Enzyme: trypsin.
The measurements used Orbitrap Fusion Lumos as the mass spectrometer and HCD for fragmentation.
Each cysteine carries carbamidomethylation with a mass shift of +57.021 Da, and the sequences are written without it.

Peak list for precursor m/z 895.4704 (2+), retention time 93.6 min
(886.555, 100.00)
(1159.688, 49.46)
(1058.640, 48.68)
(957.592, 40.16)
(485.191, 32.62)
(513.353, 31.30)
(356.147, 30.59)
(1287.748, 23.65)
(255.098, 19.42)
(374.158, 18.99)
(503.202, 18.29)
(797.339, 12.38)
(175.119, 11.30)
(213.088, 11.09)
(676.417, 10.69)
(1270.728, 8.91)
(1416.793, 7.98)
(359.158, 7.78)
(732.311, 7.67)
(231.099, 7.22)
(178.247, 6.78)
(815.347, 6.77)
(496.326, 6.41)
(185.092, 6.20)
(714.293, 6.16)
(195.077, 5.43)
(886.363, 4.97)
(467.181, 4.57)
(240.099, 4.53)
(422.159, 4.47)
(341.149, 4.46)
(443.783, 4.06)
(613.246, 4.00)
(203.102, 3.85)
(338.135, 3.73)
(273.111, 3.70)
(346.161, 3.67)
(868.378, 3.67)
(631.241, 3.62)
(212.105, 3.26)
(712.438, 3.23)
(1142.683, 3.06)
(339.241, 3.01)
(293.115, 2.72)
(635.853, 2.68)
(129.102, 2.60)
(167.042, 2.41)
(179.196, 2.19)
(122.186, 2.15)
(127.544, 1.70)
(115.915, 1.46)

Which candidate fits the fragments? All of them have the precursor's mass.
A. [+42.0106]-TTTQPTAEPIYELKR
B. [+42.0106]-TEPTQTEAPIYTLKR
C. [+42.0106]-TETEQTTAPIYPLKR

Choice C, [+42.0106]-TETEQTTAPIYPLKR. Ion matches (b and y): 2 for A, 2 for B and 14 for C.

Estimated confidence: secure, 99%
Peak identities: 175.119 y1; 185.092 int(TT-H2O); 203.102 int(TT); 213.088 int(ET-H2O); 231.099 int(ET); 255.098 b2-H2O; 273.111 b2; 339.241 int(PLK); 341.149 int(TEQ-H2O); 346.161 a3; 356.147 b3-H2O; 359.158 int(TEQ); 374.158 b3; 443.783 y7 2+; 485.191 b4-H2O; 496.326 y4-NH3; 503.202 b4; 513.353 y4; 613.246 b5-H2O; 676.417 y5; 712.438 int(PIYPLK); 714.293 b6-H2O; 732.311 b6; 815.347 b7-H2O; 886.555 y7; 957.592 y8; 1058.640 y9; 1159.688 y10; 1270.728 y11-NH3; 1287.748 y11; 1416.793 y12